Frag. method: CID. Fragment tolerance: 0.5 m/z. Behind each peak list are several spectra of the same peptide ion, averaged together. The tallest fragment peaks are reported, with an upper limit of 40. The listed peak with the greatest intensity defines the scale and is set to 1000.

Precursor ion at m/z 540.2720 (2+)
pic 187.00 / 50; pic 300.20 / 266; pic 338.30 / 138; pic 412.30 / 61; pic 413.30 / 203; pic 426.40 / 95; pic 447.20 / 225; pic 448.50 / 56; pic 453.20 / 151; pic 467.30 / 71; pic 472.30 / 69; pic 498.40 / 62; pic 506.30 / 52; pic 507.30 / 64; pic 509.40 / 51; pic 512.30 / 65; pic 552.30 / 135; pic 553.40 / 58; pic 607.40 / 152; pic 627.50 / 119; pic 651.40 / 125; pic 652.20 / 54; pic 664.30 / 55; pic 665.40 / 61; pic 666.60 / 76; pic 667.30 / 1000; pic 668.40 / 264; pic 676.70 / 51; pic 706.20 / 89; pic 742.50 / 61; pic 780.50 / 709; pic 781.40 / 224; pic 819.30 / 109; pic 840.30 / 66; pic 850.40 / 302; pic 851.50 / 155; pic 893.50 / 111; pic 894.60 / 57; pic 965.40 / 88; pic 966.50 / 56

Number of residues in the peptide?
The peptide has 9 residues.

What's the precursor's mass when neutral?
It comes to 1078.529 Da, via (m/z − 1.00728) × 2.

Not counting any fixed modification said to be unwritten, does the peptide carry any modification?
The answer is no.

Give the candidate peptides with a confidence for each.
DALLDVDYR
Probability: 99%

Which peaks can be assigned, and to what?
667.30 y5; 780.50 y6; 300.20 b3; 668.40 y5 isotope; 447.20 y7(2+); 781.40 y6 isotope; 413.30 b4; 453.20 y3; 338.30 y2; 552.30 y4; 627.50 b6; 893.50 y7; 742.50 b7; 553.40 y4 isotope; 894.60 y7 isotope; 187.00 b2

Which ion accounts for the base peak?
mz=667.30; ion=y5; description=the last 5 residues (DVDYR), charge 1+

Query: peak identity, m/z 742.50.
The ion at m/z 742.50 is b7, corresponding to the first 7 residues (DALLDVD), charge 1+.

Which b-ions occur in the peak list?
b2, b3, b4, b6 and b7.